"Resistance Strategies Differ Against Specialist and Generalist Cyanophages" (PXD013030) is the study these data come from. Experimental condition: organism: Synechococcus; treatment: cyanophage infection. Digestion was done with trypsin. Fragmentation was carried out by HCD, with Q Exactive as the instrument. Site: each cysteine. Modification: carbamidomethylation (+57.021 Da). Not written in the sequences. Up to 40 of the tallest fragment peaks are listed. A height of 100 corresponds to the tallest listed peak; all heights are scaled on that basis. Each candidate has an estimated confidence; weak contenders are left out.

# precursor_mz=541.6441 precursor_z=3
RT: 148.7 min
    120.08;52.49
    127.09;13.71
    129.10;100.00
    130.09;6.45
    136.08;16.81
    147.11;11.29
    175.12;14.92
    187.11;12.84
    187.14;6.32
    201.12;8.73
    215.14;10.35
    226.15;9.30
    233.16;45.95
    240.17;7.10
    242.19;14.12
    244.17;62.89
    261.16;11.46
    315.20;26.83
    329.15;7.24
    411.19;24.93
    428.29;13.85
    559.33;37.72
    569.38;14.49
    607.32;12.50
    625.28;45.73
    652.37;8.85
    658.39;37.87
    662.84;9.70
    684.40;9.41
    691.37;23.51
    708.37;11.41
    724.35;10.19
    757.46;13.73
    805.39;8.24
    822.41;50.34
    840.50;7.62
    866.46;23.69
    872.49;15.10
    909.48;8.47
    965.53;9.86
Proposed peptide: IKPPTDVDVVMIAPK (high)
Molecular formula: C74H127N17O21S
Monoisotopic mass: 1621.9113 Da
Precursor mass error: -0.5 ppm
Intensity explained: 58%
Neutral mass: 1621.910 Da
Peak assignments:
    120.08;52.49 [none]
    127.09;13.71 [none]
    129.10;100.00 [y1-H2O+]
    130.09;6.45 [y1-NH3+]
    136.08;16.81 [none]
    147.11;11.29 [y1+]
    175.12;14.92 [none]
    187.11;12.84 [none]
    187.14;6.32 [none]
    201.12;8.73 [none]
    215.14;10.35 [none]
    226.15;9.30 [y2-H2O+]
    233.16;45.95 [none]
    240.17;7.10 [none]
    242.19;14.12 [b2+]
    244.17;62.89 [y2+]
    261.16;11.46 [none]
    315.20;26.83 [y3+]
    329.15;7.24 [none]
    411.19;24.93 [int. PPTD]
    428.29;13.85 [y4+]
    559.33;37.72 [y5+]
    569.38;14.49 [none]
    607.32;12.50 [none]
    625.28;45.73 [int. PPTDVD]
    652.37;8.85 [b6+]
    658.39;37.87 [y6+]
    662.84;9.70 [none]
    684.40;9.41 [none]
    691.37;23.51 [y13++]
    708.37;11.41 [none]
    724.35;10.19 [none]
    757.46;13.73 [y7+]
    805.39;8.24 [none]
    822.41;50.34 [none]
    840.50;7.62 [none]
    866.46;23.69 [b8+]
    872.49;15.10 [y8+]
    909.48;8.47 [none]
    965.53;9.86 [b9+]